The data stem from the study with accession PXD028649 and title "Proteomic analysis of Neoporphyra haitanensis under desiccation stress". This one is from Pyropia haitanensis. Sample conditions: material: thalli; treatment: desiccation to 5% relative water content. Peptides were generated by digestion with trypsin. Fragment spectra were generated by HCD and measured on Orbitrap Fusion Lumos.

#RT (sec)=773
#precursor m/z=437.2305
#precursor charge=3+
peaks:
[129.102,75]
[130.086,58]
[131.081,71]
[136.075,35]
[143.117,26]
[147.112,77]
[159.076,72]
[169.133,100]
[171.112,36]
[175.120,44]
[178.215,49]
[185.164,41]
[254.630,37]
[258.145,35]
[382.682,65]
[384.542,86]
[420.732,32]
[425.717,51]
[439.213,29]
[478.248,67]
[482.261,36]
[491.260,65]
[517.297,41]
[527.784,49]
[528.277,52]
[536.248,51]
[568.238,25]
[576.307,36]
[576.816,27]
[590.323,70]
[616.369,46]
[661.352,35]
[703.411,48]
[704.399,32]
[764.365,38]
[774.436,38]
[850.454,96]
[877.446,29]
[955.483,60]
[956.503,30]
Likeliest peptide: unassigned
Precursor neutral mass: 1308.670 Da